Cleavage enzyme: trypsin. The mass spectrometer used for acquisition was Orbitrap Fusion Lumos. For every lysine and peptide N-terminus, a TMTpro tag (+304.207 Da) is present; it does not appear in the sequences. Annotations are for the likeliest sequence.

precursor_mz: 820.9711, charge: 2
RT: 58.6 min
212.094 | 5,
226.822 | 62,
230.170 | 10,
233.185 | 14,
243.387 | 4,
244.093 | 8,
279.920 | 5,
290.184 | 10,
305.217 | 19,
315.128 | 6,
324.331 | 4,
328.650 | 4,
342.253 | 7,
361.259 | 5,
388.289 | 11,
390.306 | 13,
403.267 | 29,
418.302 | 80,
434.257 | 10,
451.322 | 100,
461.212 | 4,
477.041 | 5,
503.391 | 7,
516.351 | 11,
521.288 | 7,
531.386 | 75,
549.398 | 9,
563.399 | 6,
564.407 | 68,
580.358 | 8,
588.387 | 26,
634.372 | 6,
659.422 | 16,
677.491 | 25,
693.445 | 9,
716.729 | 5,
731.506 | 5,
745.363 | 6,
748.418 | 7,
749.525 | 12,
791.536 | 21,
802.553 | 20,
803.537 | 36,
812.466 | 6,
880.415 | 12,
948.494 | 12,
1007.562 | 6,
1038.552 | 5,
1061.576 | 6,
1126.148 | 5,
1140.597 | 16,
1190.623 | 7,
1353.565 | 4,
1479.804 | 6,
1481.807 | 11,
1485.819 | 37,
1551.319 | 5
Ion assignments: {"451.322": "y1 +K", "580.358": "y2 +E", "693.445": "y3 +L", "1007.562": "y6 +NAE", "434.257": "b1 +E", "521.288": "b2 +S", "634.372": "b3 +L", "748.418": "b4 +N", "948.494": "b6 +AE", "1061.576": "b7 +L", "1190.623": "b8 +E", "812.466": "parent-NH3++"}
Best candidate: ESLNAELEK (almost certain, 99%)
PTMs: only the fixed ones; Calculated mass: 1639.9278 Da; Mass error: -0.1 ppm; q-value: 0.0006